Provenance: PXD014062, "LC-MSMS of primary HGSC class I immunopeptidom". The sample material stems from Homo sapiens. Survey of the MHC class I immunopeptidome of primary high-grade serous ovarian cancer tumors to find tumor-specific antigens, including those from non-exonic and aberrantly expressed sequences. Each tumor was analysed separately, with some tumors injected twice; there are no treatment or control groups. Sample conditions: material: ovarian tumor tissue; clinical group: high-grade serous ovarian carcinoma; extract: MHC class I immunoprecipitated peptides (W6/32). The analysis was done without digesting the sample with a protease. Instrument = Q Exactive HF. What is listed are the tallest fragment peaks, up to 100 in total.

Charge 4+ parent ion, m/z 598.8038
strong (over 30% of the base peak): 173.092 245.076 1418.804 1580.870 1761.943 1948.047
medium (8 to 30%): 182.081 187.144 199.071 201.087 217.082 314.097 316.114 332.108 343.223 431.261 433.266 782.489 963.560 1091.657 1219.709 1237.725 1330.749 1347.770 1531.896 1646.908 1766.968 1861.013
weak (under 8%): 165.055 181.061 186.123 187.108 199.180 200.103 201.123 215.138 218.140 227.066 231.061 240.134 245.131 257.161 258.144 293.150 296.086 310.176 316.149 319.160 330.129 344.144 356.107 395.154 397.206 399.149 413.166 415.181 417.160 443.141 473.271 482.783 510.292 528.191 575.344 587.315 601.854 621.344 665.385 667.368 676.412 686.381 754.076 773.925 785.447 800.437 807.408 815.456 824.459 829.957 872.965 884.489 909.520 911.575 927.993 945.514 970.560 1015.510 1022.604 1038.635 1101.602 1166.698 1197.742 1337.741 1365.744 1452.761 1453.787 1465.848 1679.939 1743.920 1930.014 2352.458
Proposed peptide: AEDESVDDLAQQKPRSILSKY
Estimated confidence: high, 99%
Formula: C102H166N28O38
Theoretical neutral mass: 2391.1918 Da
Precursor error: -2.4 ppm
Matched intensity: 69%
Bonds covered: 16 of 20
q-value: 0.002
Protein: U4/U6.U5 tri-snRNP-associated protein 1 (SART1, O43290)
Protein's organism: Homo sapiens
Measured neutral mass: 2391.186 Da
Order not shown by the fragments: A1-E2, P14-I17
Fragment annotation: a2+ (173.092); y1+ (182.081); SV internal (187.108); ES-H2O internal (199.071); AQ internal (200.103); b2+ (201.087); SI internal (201.123); ES internal (217.082); ED-H2O internal (227.066); DD internal (231.061); ED internal (245.076); QK internal (257.161); y2-NH3+ (293.150); y2+ (310.176); DES-H2O internal (314.097); b3+ (316.114); ESV internal (316.149); VDD internal (330.129); DES internal (332.108); DDL internal (344.144); y3+ (397.206); DDLA internal (415.181); SVDD internal (417.160); y4+ (510.292); y10-NH3++ (601.854); y11-H2O++ (665.385); y14-NH3++ (815.456); y15-NH3++ (872.965); y8+ (963.560); y9+ (1091.657); y10+ (1219.709); y11-NH3+ (1330.749); y11+ (1347.770); y12+ (1418.804); y13+ (1531.896); y14+ (1646.908); y15-H2O+ (1743.920); y15+ (1761.943); y16+ (1861.013); y17+ (1948.047)